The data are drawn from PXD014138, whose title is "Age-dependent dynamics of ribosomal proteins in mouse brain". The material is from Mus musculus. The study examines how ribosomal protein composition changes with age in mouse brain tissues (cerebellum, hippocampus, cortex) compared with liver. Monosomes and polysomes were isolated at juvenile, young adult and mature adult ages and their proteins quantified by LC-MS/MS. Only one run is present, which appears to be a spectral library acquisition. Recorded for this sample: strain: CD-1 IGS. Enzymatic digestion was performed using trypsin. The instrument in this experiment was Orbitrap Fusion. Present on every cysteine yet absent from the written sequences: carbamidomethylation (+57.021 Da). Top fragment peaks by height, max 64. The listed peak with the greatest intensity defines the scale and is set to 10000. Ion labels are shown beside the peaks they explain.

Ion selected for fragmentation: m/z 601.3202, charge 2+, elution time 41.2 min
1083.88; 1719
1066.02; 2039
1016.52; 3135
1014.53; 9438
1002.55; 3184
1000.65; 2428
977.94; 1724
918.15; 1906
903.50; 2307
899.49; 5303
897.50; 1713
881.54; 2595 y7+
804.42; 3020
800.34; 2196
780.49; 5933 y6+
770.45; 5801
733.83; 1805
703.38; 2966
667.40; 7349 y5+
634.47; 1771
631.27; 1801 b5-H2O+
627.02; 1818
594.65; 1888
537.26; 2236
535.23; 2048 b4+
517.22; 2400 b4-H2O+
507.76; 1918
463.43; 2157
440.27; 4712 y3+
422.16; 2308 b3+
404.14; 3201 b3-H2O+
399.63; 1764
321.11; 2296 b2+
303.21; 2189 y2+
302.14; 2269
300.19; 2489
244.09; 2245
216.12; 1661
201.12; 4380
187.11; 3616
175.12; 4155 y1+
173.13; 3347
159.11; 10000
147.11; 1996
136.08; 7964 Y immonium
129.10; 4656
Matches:
* [Formyl]-EYTINIHKR (0.85)
PTMs: formylation on the N-terminus; Calculated mass: 1200.6251 Da; Precursor mass error: +0.6 ppm; Intensity explained: 33%; Protein match: Large ribosomal subunit protein eL31 (Rpl31, P62900); Residues: 24-32; Organism: Mus musculus; Precursor neutral mass: 1200.626 Da; Stretches of unproven order: E1-Y2, N5-I6